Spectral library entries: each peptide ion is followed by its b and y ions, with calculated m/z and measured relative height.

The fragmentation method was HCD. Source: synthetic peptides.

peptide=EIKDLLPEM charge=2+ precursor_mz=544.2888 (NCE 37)
150.058 / 71 = y1
243.134 / 6 = b2
279.101 / 16 = y2
371.229 / 5 = b3
376.154 / 100 = y3
486.256 / 22 = b4
489.238 / 2 = y4
599.340 / 29 = b5
712.424 / 27 = b6
845.444 / 3 = y7
938.519 / 2 = b8

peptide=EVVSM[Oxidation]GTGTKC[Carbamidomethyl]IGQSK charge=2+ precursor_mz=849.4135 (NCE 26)
229.118 / 26 = b2
234.145 / 13 = y2
419.225 / 41 = y4
642.308 / 9 = y12++
685.824 / 100 = y13++
692.340 / 12 = y6
735.358 / 57 = y14++
978.504 / 25 = y9
1079.551 / 11 = y10
1136.573 / 38 = y11
1283.608 / 10 = y12
1370.640 / 23 = y13

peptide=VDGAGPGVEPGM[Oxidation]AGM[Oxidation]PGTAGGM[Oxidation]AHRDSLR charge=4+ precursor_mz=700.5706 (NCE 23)
272.124 / 2 = b3
343.161 / 4 = b4
400.183 / 3 = b5
481.237 / 21 = y14+++
530.249 / 5 = y15+++
549.256 / 3 = y16+++
554.257 / 3 = b7
558.272 / 3 = y10++
572.935 / 2 = y17+++
593.791 / 5 = y11++
621.947 / 1 = y18+++
640.954 / 2 = y19+++
644.315 / 4 = y12++
653.325 / 16 = b8
672.826 / 3 = y13++
673.305 / 51 = y20+++
716.319 / 16 = y21+++
721.352 / 100 = y14++
782.368 / 19 = b9
794.870 / 6 = y15++
800.700 / 10 = y24+++
819.707 / 5 = y25+++
823.380 / 9 = y16++
858.899 / 8 = y17++
862.393 / 2 = y27+++
1009.454 / 5 = y20++
1083.478 / 3 = b12
1154.515 / 2 = b13
1211.536 / 4 = b14
1358.572 / 5 = b15

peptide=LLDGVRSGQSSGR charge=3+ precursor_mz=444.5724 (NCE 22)
227.175 / 9 = b2
342.202 / 1 = b3
406.204 / 1 = y4
417.712 / 1 = y8++
463.756 / 1 = b9++
467.247 / 1 = y9++
495.757 / 14 = y10++
534.263 / 1 = y5
553.271 / 100 = y11++
609.813 / 22 = y12++
678.317 / 1 = y7

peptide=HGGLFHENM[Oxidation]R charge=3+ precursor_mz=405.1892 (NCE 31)
175.119 / 23 = y1
195.088 / 24 = b2
252.109 / 24 = b3
322.154 / 4 = y2
325.164 / 24 = b6++
351.653 / 20 = y5++
365.193 / 70 = b4
389.685 / 18 = b7++
425.187 / 5 = y6++
436.197 / 15 = y3
446.707 / 8 = b8++
481.729 / 3 = y7++
512.262 / 100 = b5
538.751 / 11 = y9++
565.240 / 28 = y4
649.320 / 4 = b6
702.299 / 10 = y5
849.367 / 2 = y6

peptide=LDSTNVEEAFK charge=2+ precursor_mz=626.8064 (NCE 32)
147.113 / 26 = y1
229.118 / 100 = b2
294.181 / 29 = y2
312.155 / 2 = y5++
316.150 / 14 = b3
365.218 / 32 = y3
494.261 / 30 = y4
531.241 / 8 = b5
623.304 / 66 = y5
630.309 / 3 = b6
722.372 / 42 = y6
836.415 / 58 = y7
937.463 / 29 = y8
1024.495 / 81 = y9
1139.521 / 49 = y10

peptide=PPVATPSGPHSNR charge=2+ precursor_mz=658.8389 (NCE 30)
175.119 / 6 = y1
195.113 / 9 = b2
294.181 / 19 = b3
365.218 / 24 = b4
376.194 / 3 = y3
426.210 / 10 = y8++
466.266 / 29 = b5
471.246 / 2 = b10++
476.733 / 6 = y9++
512.252 / 7 = y10++
561.786 / 3 = y11++
610.306 / 77 = y5
610.313 / 77 = y12++
667.327 / 6 = y6
754.359 / 3 = y7
851.412 / 100 = y8
952.460 / 28 = y9
1023.497 / 45 = y10
1122.565 / 17 = y11
1219.618 / 18 = y12